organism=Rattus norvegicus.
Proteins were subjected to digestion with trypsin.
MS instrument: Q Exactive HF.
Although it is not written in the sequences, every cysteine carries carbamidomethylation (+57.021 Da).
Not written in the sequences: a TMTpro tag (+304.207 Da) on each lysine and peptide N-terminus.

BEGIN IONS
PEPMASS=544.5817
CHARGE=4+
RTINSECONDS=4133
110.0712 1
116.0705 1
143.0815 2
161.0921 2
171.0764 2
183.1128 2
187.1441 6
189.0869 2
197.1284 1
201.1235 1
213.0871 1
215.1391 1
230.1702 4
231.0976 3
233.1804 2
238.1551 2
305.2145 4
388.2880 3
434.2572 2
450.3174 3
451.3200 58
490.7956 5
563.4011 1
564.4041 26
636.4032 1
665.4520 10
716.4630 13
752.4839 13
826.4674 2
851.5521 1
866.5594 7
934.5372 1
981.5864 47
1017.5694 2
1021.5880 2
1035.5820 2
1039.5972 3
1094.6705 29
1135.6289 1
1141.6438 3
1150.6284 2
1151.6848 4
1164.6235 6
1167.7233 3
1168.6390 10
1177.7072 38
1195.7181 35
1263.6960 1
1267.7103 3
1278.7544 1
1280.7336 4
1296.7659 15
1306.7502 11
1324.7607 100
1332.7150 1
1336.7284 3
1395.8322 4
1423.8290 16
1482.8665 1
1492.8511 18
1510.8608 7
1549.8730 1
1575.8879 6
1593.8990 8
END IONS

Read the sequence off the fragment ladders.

The precursor ion (m/z 544.5817, charge 4+) has a neutral mass of 2174.298 Da.

y ions, from the C-terminus, starting at water plus a proton (19.018):
y1 451.3200: +432.3022 = K(+304.21)
y2 564.4041: +113.0841 = L/I
y3 665.4520: +101.0479 = T
y4 752.4839: +87.0319 = S
y5 851.5521: +99.0682 = V
What remains between the final y ion and the whole peptide (MH+)? 1323.75 = residues not identified by this step

Reading the b ions from the N-terminus, with a proton (1.007) as the start:
b1 434.2572: +433.2499 = E with the terminal +304.21
b2 866.5594: +432.3022 = K(+304.21)
b3 981.5864: +115.0270 = D
b4 1094.6705: +113.0841 = L/I
b5 1195.7181: +101.0476 = T
b6 1324.7607: +129.0426 = E
b7 1423.8290: +99.0683 = V
b8 1510.8608: +87.0318 = S
Step from the final b ion to the whole peptide (MH+ - H2O): 646.43 = residues not identified by this step

Answer: the peptide is EKDLTEVSTLK, with calculated mass 2174.298 Da. Note that the steps do not separate L from I.

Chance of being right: 99%
Assignments: 451.3200 -> y1 | 564.4041 -> y2 | 665.4520 -> y3 | 752.4839 -> y4 | 851.5521 -> y5 | 434.2572 -> b1 | 866.5594 -> b2 | 981.5864 -> b3 | 1094.6705 -> b4 | 1195.7181 -> b5 | 1324.7607 -> b6 | 1423.8290 -> b7 | 1510.8608 -> b8 | 1177.7072 -> b5-H2O | 1306.7502 -> b6-H2O | 1492.8511 -> b8-H2O | 1593.8990 -> b9-H2O | 1167.7233 -> a5 | 1296.7659 -> a6 | 1395.8322 -> a7 | 1482.8665 -> a8 | 161.0921 -> ST-CO internal | 171.0764 -> ST-H2O internal | 187.1441 -> LT-CO internal | 189.0869 -> ST internal | 197.1284 -> LT-H2O internal | 213.0871 -> TE-H2O internal | 215.1391 -> LT internal | 231.0976 -> TE internal | 305.2145 -> cleaved tag